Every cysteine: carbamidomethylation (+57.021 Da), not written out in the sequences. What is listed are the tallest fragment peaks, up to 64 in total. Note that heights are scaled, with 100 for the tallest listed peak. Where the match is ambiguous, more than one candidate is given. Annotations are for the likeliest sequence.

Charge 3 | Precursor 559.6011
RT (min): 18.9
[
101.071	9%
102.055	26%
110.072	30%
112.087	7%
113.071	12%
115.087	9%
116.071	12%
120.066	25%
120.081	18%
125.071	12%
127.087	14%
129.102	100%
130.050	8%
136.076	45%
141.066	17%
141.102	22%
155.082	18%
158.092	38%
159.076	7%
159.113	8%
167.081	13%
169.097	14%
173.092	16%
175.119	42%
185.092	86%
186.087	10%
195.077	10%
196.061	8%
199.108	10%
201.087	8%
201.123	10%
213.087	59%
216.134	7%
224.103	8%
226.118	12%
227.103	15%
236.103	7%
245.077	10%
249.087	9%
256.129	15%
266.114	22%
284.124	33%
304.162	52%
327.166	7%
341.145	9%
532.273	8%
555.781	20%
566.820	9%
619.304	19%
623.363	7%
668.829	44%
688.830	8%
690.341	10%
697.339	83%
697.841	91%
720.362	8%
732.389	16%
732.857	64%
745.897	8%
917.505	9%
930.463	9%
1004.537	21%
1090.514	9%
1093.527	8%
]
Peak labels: 175.119 -> y1, 304.162 -> y2, 532.273 -> y4, 619.304 -> y5, 690.341 -> y6, 555.781 -> y9++, 668.829 -> y11++, 697.339 -> y12++, 732.857 -> y13++, 213.087 -> b2, 284.124 -> b3, 341.145 -> b4, 158.092 -> y1-NH3, 930.463 -> y8-NH3, 1093.527 -> y9-NH3, 688.830 -> y12-NH3++, 195.077 -> b2-H2O, 266.114 -> b3-H2O, 185.092 -> a2, 256.129 -> a3, 127.087 -> GP-CO internal, 141.066 -> AS-H2O internal, 141.102 -> PA-CO internal, 155.082 -> GP internal, 159.076 -> AS internal, 169.097 -> PA internal, 199.108 -> PE-CO internal, 226.118 -> PAG internal, 227.103 -> PE internal, 102.055 -> immonium E, 112.087 -> immonium R-NH3, 136.076 -> immonium Y, 697.841 -> y12++ isotope
Best candidate: DPAGPEYTRASVEER - 0.99
PTMs: none
Calculated monoisotopic mass: 1675.7802 Da
Precursor mass error: +0.8 ppm
Bond coverage: 9 of 14
Protein: Phospholipase A1 member A (PLA1A, Q53H76)
Location: 190-204
Taxon: Homo sapiens
Measured neutral mass: 1675.781 Da
Order not shown by the fragments: D1-P2, P5-E6, Y7-R9, V12-E13

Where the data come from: This sample is of Homo sapiens origin. Recorded for this sample: strain: EBV-transformed B-lymphoblastoid cell line; material: cells; medium: RPMI with 10% fetal calf serum; extract: HLA-DQ bound peptides, anti-DQ affinity purification and acid elution; method: nano-LC C18, Q Exactive data-dependent acquisition, positive mode. Fragmentation: HCD.